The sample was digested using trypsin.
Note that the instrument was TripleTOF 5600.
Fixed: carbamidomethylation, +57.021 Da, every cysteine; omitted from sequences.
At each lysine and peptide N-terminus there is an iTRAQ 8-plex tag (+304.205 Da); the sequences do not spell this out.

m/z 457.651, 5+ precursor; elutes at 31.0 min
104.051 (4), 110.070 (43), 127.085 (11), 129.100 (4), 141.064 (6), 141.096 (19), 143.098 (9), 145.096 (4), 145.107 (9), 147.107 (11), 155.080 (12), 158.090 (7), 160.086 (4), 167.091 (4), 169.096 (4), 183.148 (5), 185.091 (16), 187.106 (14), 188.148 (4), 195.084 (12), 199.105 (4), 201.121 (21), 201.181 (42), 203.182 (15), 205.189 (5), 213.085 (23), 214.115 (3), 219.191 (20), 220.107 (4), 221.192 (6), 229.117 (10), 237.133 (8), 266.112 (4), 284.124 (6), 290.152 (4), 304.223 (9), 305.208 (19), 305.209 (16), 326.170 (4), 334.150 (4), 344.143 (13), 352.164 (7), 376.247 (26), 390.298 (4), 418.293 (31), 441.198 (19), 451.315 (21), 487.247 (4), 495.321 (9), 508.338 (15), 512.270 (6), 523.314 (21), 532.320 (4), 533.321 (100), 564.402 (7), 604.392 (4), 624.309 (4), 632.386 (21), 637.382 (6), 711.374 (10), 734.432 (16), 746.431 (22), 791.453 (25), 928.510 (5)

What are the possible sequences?
#1 LDVNAPDIDVHGPEGK 99%

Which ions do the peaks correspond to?
H immonium (110.07) | int(APD) (284.12) | whole tag (305.21) | int(PDI) (326.17) | int(DID) (344.14) | a1 (390.30) | b1 (418.29) | int(PDID) (441.20) | y1 (451.32) | y2 (508.34) | b2 (533.32) | a3 (604.39) | b3 (632.39) | y3 (637.38) | y4 (734.43) | b4 (746.43) | y5 (791.45) | y6 (928.51)

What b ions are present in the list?
b1, b2, b3 and b4.

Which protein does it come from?
AHNAK nucleoprotein (Ahnak, E9Q616), residues 2988 to 3003.